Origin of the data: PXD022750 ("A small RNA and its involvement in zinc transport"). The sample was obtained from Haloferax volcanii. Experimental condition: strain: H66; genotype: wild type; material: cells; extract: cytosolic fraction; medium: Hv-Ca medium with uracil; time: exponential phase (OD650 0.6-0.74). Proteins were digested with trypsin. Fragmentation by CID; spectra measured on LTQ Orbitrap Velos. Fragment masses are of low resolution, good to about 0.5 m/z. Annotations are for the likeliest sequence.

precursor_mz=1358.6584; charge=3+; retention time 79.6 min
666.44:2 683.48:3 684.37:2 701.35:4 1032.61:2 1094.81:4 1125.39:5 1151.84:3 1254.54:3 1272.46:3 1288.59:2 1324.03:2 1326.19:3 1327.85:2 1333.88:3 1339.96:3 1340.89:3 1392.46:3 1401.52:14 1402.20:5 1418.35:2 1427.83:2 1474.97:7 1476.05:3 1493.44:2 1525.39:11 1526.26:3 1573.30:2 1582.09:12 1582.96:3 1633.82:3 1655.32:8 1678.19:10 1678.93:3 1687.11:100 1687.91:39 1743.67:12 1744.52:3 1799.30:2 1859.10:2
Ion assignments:
* 1427.83 = y12
* 1032.61 = y18^2
* 1151.84 = y20^2
* 1401.52 = y25^2
* 1474.97 = y26^2
* 1525.39 = y27^2
* 1582.09 = y28^2
* 1687.11 = y30^2
* 1743.67 = y31^2
* 701.35 = b7
* 1633.82 = b31^2
* 683.48 = b7-18
* 1254.54 = b12-18
* 1678.19 = y30-18^2 or y30-17^2
Sequence: DGSVTQIPILTM[Oxidation]PGDDDTHPIPDLTGYITEGQIYIDR via the M+1 peak
Certainty: 85%
Other contenders: anything else (15%)
Elemental formula: C178H278N44O63S; Theoretical neutral mass: 4071.9623 Da; Bond coverage: 10 of 36; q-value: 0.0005; From protein: A-type ATP synthase subunit B (atpB, Q48333); Species: Haloferax volcanii; Precursor neutral mass: 4072.953 Da (M+1 peak)